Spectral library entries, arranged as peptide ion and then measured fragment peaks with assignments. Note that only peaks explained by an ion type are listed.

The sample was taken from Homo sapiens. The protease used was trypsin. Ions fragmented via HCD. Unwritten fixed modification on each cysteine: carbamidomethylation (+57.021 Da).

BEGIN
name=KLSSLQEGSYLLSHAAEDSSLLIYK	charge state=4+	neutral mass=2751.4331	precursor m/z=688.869
m/z | rel. int. | label
:-: | :-: | :-:
110.072 | 18 | imm(H)
129.103 | 45 | y1-H2O
136.076 | 100 | imm(Y)
147.114 | 27 | y1
173.129 | 15 | internal LS-CO
201.124 | 15 | internal LS
225.099 | 14 | internal SH
258.110 | 12 | internal QE
310.177 | 90 | y2
338.184 | 17 | internal LSH
398.243 | 16 | b4-H2O
409.222 | 13 | internal LSHA
416.256 | 23 | b4
423.262 | 51 | y3
501.342 | 13 | a5
511.329 | 19 | b5-H2O
529.338 | 84 | b5
536.347 | 44 | y4
649.434 | 25 | y5
657.396 | 56 | b6
673.853 | 38 | y12^2
717.369 | 45 | y13^2
736.472 | 29 | y6
764.911 | 11 | y14-H2O^2
765.410 | 12 | y14-H2O^2+i
773.913 | 57 | y14^2
786.440 | 22 | b7
821.456 | 14 | y15-H2O^2
823.498 | 31 | y7
830.456 | 71 | y15^2
843.457 | 42 | b8
911.989 | 34 | y16^2
912.486 | 65 | b9-H2O
930.491 | 38 | b9
938.529 | 30 | y8
955.500 | 28 | y17^2
965.489 | 15 | b18^2
975.504 | 19 | y18-NH3^2
984.014 | 38 | y18^2
1000.481 | 13 | b19-NH3^2
1039.533 | 19 | y19-H2O^2
1043.520 | 17 | b20-H2O^2
1044.008 | 19 | b20-NH3^2
1048.540 | 28 | y19^2
1067.561 | 25 | y9
1093.557 | 32 | b10
1138.605 | 31 | y10
1209.644 | 35 | y11
END
Probability correct: 0.99

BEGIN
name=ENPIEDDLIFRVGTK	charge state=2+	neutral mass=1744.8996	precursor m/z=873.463
m/z | rel. int. | label
:-: | :-: | :-:
102.056 | 6 | a1
120.081 | 13 | imm(F)
129.103 | 16 | y1-H2O
130.087 | 10 | y1-NH3
147.113 | 18 | y1
183.150 | 31 | internal PI-CO
201.124 | 8 | internal DL-CO
211.144 | 14 | internal PI
216.098 | 10 | a2
226.083 | 17 | b2-H2O
229.120 | 9 | internal DL
244.093 | 26 | b2
305.182 | 11 | y3
323.137 | 10 | b3-H2O
340.187 | 16 | internal PIE
341.146 | 11 | b3
404.252 | 12 | y4
436.221 | 10 | b4-H2O
454.233 | 7 | b4
455.217 | 16 | internal PIED
560.355 | 12 | y5
570.241 | 15 | internal PIEDD
707.421 | 25 | y6
742.907 | 7 | y13-H2O^2
743.414 | 7 | y13-H2O^2+i
751.915 | 100 | y13^2
820.509 | 13 | y7
864.454 | 39 | parent-H2O^2
864.955 | 53 | parent-H2O^2+i
933.593 | 16 | y8
1048.616 | 16 | y9
1163.644 | 19 | y10
1292.685 | 30 | y11
1502.827 | 7 | y13
1503.822 | 8 | y13+i
END
Probability correct: 0.99

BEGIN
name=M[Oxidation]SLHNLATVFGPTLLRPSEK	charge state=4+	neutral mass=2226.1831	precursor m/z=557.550
m/z | rel. int. | label
:-: | :-: | :-:
110.072 | 28 | imm(H)
120.081 | 100 | imm(F)
127.087 | 6 | internal GP-CO
129.103 | 24 | y1-H2O
130.087 | 6 | y1-NH3
147.113 | 25 | y1
155.082 | 8 | internal GP
171.113 | 18 | internal PT-CO
173.129 | 52 | internal SL-CO
199.108 | 10 | internal PT
201.124 | 11 | internal SL
256.129 | 11 | internal GPT
300.135 | 11 | b5^2
356.677 | 17 | b6^2
460.242 | 7 | y4
472.283 | 7 | y8^2
511.804 | 6 | y9-H2O^2
520.810 | 75 | y9^2
549.320 | 88 | y10^2
599.262 | 31 | b5
613.851 | 8 | y11-H2O^2
616.343 | 19 | y5
622.854 | 91 | y11^2
712.346 | 21 | b6
729.426 | 43 | y6
783.382 | 32 | b7
842.510 | 46 | y7
866.419 | 39 | b8-H2O
884.432 | 20 | b8
943.558 | 35 | y8
1040.613 | 24 | y9
1097.633 | 48 | y10
1244.704 | 35 | y11
END
Probability correct: 0.90

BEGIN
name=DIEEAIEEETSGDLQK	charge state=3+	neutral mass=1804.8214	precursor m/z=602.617
m/z | rel. int. | label
:-: | :-: | :-:
102.056 | 33 | imm(E)
129.103 | 10 | y1-H2O
130.087 | 8 | y1-NH3
147.113 | 17 | y1
157.134 | 7 | internal AI-CO
185.129 | 5 | internal AI
189.087 | 4 | internal TS
201.088 | 6 | internal EA
201.124 | 100 | a2
213.088 | 6 | internal ET-H2O
215.139 | 6 | internal IE-CO
229.119 | 25 | b2
231.098 | 7 | internal ET
241.082 | 19 | internal EE-H2O
242.150 | 4 | internal LQ
243.134 | 8 | internal IE
257.162 | 4 | y2-H2O
258.145 | 8 | y2-NH3
259.093 | 24 | internal EE
260.089 | 5 | internal SGD
275.172 | 8 | y2
312.120 | 9 | internal EEA-H2O
324.172 | 3 | y6^2
330.130 | 21 | internal EEA
358.161 | 9 | b3
372.178 | 5 | internal IEE
373.175 | 4 | internal SGDL
374.696 | 4 | y7^2
388.256 | 11 | y3
443.216 | 6 | internal IEEA
487.205 | 13 | b4
503.288 | 6 | y4
540.236 | 5 | b5-H2O
558.242 | 23 | b5
560.306 | 26 | y5
647.337 | 38 | y6
671.329 | 7 | b6
748.385 | 34 | y7
800.366 | 3 | b7
859.419 | 7 | y8-H2O
877.425 | 11 | y8
988.455 | 6 | y9-H2O
1006.467 | 9 | y9
1117.497 | 7 | y10-H2O
1135.510 | 8 | y10
END
Probability correct: 0.99